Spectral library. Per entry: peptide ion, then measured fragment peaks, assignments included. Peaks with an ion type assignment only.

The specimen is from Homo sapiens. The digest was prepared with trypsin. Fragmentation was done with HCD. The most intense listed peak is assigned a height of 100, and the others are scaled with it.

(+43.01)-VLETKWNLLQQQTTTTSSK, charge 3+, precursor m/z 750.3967
101.071 38 immonium Q
129.102 67 y1-H2O
130.085 14 y1-NH3
147.112 29 y1
242.150 35 internal LQ
257.124 26 internal QQ
321.174 26 y3
422.224 25 y4
457.739 18 b7++
514.281 41 b8++
523.271 32 y5
546.268 37 y10-H2O++
624.321 48 y6
707.354 10 y7-H2O
725.366 95 y7
835.420 16 y8-H2O
853.424 70 y8
897.451 14 b7-NH3
914.478 46 b7
963.477 17 y9-H2O
964.451 28 y9-NH3
981.481 98 y9
1010.529 35 b8-NH3
1027.550 58 b8
1091.535 20 y10-H2O
1092.516 50 y10-NH3
1109.542 100 y10
1123.618 13 b9-NH3
1222.624 33 y11
Match confidence: strong, 85%
Alternative assignments: VLETK(+43.01)WNLLQQQTTTTSSK (very weak, 10%)

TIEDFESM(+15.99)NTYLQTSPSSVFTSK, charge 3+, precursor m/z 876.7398
101.071 8 immonium Q
120.081 11 immonium F
129.102 5 y1-H2O
130.086 2 y1-NH3
136.076 43 immonium Y
147.113 5 y1
157.097 4 internal SP-CO
185.092 8 internal SP
187.144 100 a2
198.087 3 internal NT-H2O
202.119 2 internal QT-CO
212.103 7 internal QT-H2O
215.139 32 b2
216.098 4 internal NT
216.136 4 y2-H2O
230.115 3 internal QT
234.145 12 y2
235.075 4 internal SM(+15.99)
242.150 9 internal LQ
245.077 5 internal ED
249.159 5 internal YL-CO
254.114 7 internal SPS-H2O
262.084 3 internal M(+15.99)N
272.124 5 internal SPS
277.119 6 internal FE
277.154 2 internal YL
325.186 5 internal LQT-H2O
335.193 15 y3
343.197 5 internal LQT
344.180 5 b3
349.117 3 internal SM(+15.99)N
371.191 5 internal PSSV
374.134 3 internal EDF-H2O
392.144 5 internal EDF
426.727 10 y8++
450.165 5 internal SM(+15.99)NT
459.209 7 b4
464.253 3 y4-H2O
482.261 26 y4
518.261 3 internal PSSVF
521.185 3 internal EDFE
575.793 5 y11-H2O++
581.328 5 y5
588.264 4 b5-H2O
668.361 8 y6
717.306 3 b6-H2O
735.318 3 b6
737.379 3 y7-H2O
755.393 10 y7
804.337 3 b7-H2O
834.439 5 y8-H2O
852.446 57 y8
939.478 29 y9
1022.510 4 y10-H2O
1040.526 29 y10
1150.579 4 y11-H2O
1151.562 13 y11-NH3
1166.469 7 b10-H2O
1184.484 5 b10
1263.654 4 y12-H2O
1281.668 8 y12
Match confidence: very strong, 99%

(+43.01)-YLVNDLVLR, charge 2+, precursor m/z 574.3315
136.076 60 immonium Y
157.108 1 y1-H2O
158.092 2 y1-NH3
175.119 26 y1
179.081 100 a1
185.165 11 internal LV-CO
201.123 2 internal DL-CO
207.076 80 b1
213.159 6 internal LV
214.118 2 internal VN
229.118 2 internal DL
230.077 5 internal ND
271.176 8 y2-NH3
288.203 11 y2
292.165 2 a2
320.160 39 b2
327.202 1 internal LVN
328.186 2 internal DLV
329.145 11 internal VND
343.160 15 internal NDL
370.244 4 y3-NH3
387.271 12 y3
419.228 8 b3
442.229 18 internal LVND
483.328 1 y4-NH3
500.354 42 y4
598.355 2 y5-NH3
615.381 20 y5
648.297 7 b5
711.413 2 y6-H2O
712.398 10 y6-NH3
729.424 92 y6
761.382 5 b6
810.484 1 y7-H2O
811.466 8 y7-NH3
828.492 91 y7
860.450 5 b7
924.551 3 y8-NH3
941.576 33 y8
Match confidence: very strong, 99%